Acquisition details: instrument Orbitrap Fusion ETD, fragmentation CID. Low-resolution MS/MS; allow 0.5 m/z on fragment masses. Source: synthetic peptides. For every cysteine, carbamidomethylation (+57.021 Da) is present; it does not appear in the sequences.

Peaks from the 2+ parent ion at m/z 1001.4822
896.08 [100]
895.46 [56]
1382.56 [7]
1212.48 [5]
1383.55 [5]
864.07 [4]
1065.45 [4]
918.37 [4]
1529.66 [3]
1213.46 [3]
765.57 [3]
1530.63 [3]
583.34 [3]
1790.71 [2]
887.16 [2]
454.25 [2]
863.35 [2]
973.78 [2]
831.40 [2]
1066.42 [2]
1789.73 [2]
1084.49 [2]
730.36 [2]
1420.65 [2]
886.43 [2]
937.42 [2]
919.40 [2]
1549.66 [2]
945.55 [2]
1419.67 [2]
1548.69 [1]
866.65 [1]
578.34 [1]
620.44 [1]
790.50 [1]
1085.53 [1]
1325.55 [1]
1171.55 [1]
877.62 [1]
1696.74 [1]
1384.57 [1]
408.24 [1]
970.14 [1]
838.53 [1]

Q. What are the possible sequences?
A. IVPYFGIM(ox)FSTFEFCK [0.99]

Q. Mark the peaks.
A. y3 454.25; y4 583.34; y12++ 765.57; y14++ 895.46; y7 918.37; b8 937.42; y8 1065.45; y8 isotope 1066.42; b9 1084.49; b9 isotope 1085.53; b10 1171.55; y9 1212.48; y9 isotope 1213.46; y11 1382.56; y11 isotope 1383.55; b12 1419.67; y12 1529.66; b13 1548.69; b13 isotope 1549.66

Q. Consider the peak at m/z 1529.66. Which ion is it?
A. At m/z 1529.66: y12, corresponding to the last 12 residues (FGIMFSTFEFCK), charge 1+.

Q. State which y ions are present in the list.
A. y3, y4, y7, y8, y9, y11, y12 and y14.